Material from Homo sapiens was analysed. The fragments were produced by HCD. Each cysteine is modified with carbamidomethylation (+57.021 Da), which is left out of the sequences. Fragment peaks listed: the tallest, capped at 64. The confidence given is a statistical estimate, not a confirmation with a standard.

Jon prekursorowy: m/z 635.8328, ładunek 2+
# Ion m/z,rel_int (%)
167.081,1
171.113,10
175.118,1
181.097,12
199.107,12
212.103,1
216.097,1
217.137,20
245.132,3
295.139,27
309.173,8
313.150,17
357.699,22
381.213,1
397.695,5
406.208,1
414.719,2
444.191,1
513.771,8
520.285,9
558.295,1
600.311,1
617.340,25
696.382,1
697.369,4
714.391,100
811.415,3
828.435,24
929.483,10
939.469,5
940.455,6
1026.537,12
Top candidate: MIPTNPPPTFR
Certainty: 99%
Monoisotopic mass: 1269.6540 Da
Precursor error: -2.3 ppm
Explained intensity: 94%
Stretches of unproven order: M1-I2, P8-F10
Labelled peaks: [(714.391, "y6"), (295.139, "internal PTN-H2O"), (617.340, "y5"), (828.435, "y7"), (357.699, "y6++"), (217.137, "a2"), (313.150, "internal PTN"), (1026.537, "y9"), (181.097, "internal PT-H2O"), (199.107, "internal PT"), (171.113, "internal PT-CO"), (929.483, "y8"), (520.285, "y4"), (309.173, "y5++"), (513.771, "y9++"), (697.369, "y6-NH3"), (245.132, "b2"), (811.415, "y7-NH3"), (414.719, "y7++"), (696.382, "y6-H2O"), (216.097, "internal TN"), (175.118, "y1"), (406.208, "y3-NH3"), (600.311, "y5-NH3"), (212.103, "internal NP")]